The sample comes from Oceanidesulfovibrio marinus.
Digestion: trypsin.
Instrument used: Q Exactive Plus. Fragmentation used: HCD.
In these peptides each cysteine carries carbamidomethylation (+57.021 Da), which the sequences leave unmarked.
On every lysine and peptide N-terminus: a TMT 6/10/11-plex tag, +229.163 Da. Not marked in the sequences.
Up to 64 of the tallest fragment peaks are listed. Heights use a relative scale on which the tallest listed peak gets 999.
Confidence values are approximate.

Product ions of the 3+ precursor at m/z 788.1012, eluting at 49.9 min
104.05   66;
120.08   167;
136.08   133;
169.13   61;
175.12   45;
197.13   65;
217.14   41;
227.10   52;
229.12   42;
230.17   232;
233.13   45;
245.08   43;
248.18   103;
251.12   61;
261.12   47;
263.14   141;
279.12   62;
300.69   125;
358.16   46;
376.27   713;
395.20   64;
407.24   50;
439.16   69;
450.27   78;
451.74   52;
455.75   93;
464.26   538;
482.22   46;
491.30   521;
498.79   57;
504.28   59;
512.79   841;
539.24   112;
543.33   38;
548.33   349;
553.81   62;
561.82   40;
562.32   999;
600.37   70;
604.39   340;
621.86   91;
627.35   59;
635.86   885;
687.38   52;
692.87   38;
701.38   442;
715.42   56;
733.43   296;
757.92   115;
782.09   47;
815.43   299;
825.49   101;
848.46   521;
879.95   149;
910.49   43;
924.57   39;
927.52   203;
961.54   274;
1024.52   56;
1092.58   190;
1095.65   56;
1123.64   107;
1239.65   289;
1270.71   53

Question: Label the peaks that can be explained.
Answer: y1 376.27; y2 491.30; y3 604.39; y4 733.43; y5 848.46; y6 961.54; y7 1092.58; y8 1239.65; b3 600.37; b3 2+ 300.69; b5 2+ 407.24; b6 927.52; b6 2+ 464.26; b7 2+ 512.79; b8 1123.64; b8 2+ 562.32; b9 1270.71; b9 2+ 635.86; b10 2+ 701.38; b11 2+ 757.92; b12 2+ 815.43; b13 2+ 879.95; y4-H2O 715.42; b6-NH3 910.49; b6-NH3 2+ 455.75; b7-NH3 2+ 504.28; b8-NH3 2+ 553.81; b9-NH3 2+ 627.35; b10-NH3 2+ 692.87; p-H2O 3+ 782.09; int PV-CO 169.13; int PV 197.13; int LD 229.12; int DE 245.08; int FM-CO 251.12; int FM 279.12; int LDE 358.16; imm(M) 104.05; imm(F) 120.08; intact tag 230.17

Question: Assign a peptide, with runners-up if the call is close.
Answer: RVDVNNPVFMLDEIDK (prob. 99%)

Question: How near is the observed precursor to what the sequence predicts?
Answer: theoretical_mz=788.0995; error=+2.1 ppm.

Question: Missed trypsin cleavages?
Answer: Yes: after R1 (1 in all).

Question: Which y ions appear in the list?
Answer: y1, y2, y3, y4, y5, y6, y7 and y8.